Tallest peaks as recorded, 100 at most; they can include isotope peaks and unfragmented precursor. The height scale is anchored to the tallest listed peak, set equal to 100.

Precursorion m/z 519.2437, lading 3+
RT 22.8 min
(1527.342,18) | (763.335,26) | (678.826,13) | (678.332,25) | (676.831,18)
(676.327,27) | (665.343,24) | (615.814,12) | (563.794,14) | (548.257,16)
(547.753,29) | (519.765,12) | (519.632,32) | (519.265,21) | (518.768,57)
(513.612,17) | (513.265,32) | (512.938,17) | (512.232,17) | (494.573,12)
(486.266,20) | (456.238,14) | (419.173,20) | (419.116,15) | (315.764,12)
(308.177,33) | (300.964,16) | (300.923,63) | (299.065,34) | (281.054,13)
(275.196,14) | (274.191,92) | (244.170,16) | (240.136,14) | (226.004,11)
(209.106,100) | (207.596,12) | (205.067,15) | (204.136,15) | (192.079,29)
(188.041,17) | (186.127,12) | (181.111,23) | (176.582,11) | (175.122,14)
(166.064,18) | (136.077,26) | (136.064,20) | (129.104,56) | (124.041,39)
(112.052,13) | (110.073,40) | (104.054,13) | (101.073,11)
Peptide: GM[+15.9949]GSLAAM[+15.9949]ENGSKDR (0.90)
Intensity explained: 10%
Bond coverage: 5 of 14
Protein's organism: Brochothrix thermosphacta
Residues the ladder does not order: G1-M2, G3-L5, A7-E9, N10-D14
Fragment assignments:
104.054	immonium M
175.122	y_1
205.067	b_2
512.232	y_9++
547.753	y_10++
548.257	y_10++ isotope
676.327	y_6

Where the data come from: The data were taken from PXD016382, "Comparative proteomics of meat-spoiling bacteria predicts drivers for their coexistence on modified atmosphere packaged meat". Experimental condition: material: bacterial cells; medium: meat simulation medium; time: exponential growth phase. The proteins had been digested by trypsin. The peptide ions were fragmented by HCD; the mass spectrometer was Q Exactive HF-X.